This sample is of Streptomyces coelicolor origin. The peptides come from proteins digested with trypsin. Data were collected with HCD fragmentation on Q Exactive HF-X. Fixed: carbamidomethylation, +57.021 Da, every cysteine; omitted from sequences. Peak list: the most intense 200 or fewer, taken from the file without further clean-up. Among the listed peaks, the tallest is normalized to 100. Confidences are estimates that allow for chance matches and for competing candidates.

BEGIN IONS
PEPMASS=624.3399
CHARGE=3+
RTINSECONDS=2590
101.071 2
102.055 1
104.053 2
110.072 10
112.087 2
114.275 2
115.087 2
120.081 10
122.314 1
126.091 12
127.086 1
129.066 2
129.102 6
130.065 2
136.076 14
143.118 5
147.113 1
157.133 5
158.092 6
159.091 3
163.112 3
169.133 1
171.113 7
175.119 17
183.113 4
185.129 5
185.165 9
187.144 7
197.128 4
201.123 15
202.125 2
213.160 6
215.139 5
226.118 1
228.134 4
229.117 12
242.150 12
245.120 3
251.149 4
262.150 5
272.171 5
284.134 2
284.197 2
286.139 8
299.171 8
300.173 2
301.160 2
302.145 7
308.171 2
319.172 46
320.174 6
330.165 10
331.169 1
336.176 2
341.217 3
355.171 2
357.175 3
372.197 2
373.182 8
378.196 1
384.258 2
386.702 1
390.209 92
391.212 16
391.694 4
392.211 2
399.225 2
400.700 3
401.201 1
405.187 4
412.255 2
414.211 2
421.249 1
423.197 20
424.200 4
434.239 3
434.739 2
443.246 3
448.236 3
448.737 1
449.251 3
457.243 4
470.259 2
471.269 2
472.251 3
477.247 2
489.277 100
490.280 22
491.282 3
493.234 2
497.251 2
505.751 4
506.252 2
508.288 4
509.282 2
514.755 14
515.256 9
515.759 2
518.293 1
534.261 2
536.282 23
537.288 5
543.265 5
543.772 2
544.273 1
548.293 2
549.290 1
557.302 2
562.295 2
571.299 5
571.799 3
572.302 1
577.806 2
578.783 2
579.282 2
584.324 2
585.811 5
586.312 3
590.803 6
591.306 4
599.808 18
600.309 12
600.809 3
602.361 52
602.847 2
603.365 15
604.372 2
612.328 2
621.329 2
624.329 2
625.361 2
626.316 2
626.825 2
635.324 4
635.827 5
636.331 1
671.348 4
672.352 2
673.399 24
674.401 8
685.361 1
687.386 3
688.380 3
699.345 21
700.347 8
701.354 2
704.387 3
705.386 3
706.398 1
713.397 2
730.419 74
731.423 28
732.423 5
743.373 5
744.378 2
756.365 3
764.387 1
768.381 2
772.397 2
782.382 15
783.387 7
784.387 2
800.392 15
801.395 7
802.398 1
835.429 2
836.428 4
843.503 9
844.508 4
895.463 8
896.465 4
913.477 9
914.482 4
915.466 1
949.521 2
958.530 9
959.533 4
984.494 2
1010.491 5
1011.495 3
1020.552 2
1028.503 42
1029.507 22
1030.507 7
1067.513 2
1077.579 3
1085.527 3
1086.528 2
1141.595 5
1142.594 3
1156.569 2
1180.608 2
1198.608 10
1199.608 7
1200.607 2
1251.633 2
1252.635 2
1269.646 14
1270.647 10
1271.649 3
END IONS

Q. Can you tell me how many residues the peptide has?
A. 17 residues.

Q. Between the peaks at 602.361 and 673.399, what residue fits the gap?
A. The residue mass of alanine (A) is 71.037, which matches the gap of 71.038.

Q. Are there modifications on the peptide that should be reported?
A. Yes, namely acetylation on K2.

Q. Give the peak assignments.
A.
y1+	175.119
y2+	262.150
y3+	319.172
y4+	390.209
y5+	489.277
y6+	602.361
y7+	673.399
y8+	730.419
y9+	843.503
y10+	958.530
b2+	286.139
b3+	423.197
b4+	536.282
b5+	699.345
b6+	800.392
b6++	400.700
b7+	913.477
b7++	457.243
b8+	1028.503
b8++	514.755
b9+	1141.595
b9++	571.299
b10+	1198.608
b10++	599.808
b11+	1269.646
b11++	635.324
y1-NH3+	158.092
y3-H2O+	301.160
y3-NH3+	302.145
y4-H2O+	372.197
y4-NH3+	373.182
y5-H2O+	471.269
y5-NH3+	472.251
y8-NH3+	713.397
b3-H2O+	405.187
b6-H2O+	782.382
b6-H2O++	391.694
b7-H2O+	895.463
b7-H2O++	448.236
b8-H2O+	1010.491
b8-H2O++	505.751
b9-H2O++	562.295
b10-H2O+	1180.608
b10-H2O++	590.803
b11-H2O+	1251.633
b11-H2O++	626.316
a4+	508.288
a5+	671.348
a6+	772.397
internal GA-CO	101.071
internal GA	129.066
internal AL-CO	157.133
internal LG	171.113
internal AL	185.129
internal LV-CO	185.165
internal TL-CO	187.144
internal TL-H2O	197.128
internal LD-CO	201.123
internal LV	213.160
internal TL	215.139
internal VAG	228.134
internal LD	229.117
internal LGA	242.150
internal HL	251.149
internal ALV	284.197
internal K[Acetyl]H	308.171
internal TLD	330.165
internal GALV	341.217
internal DLGA	357.175
internal LDLG	399.225
internal HLY	414.211
internal TLDL	443.246
internal LYTL	491.282
immonium H	110.072
immonium R-NH3	112.087
immonium K(ac)-NH3	126.091
immonium Y	136.076
immonium K(ac)	143.118
internal LD-CO isotope	202.125
y3+ isotope	320.174
internal TLD isotope	331.169
y4+ isotope	391.212
b6++ isotope	401.201
b3+ isotope	424.200
b7-H2O++ isotope	448.737
y5+ isotope	490.280
b8-H2O++ isotope	506.252
b8++ isotope	515.256
b8++ 2nd isotope	515.759
b4+ isotope	537.288
b9++ isotope	571.799
b9++ 2nd isotope	572.302
b10-H2O++ isotope	591.306
b10++ isotope	600.309
b10++ 2nd isotope	600.809
y6+ isotope	603.365
y6+ 2nd isotope	604.372
b11++ isotope	635.827
b11++ 2nd isotope	636.331
a5+ isotope	672.352
y7+ isotope	674.401
b5+ isotope	700.347
b5+ 2nd isotope	701.354
y8+ isotope	731.423
y8+ 2nd isotope	732.423
b6-H2O+ isotope	783.387
b6-H2O+ 2nd isotope	784.387
b6+ isotope	801.395
b6+ 2nd isotope	802.398
y9+ isotope	844.508
b7-H2O+ isotope	896.465
b7+ isotope	914.482
y10+ isotope	959.533
b8-H2O+ isotope	1011.495
b8+ isotope	1029.507
b8+ 2nd isotope	1030.507
b9+ isotope	1142.594
b10+ isotope	1199.608
b10+ 2nd isotope	1200.607
b11-H2O+ isotope	1252.635
b11+ isotope	1270.647
b11+ 2nd isotope	1271.649

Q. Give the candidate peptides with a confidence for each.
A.
* DK[Acetyl]HLYTLDLGALVAGSR (prob. 99%)

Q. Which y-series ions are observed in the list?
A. y1, y2, y3, y4, y5, y6, y7, y8, y9 and y10.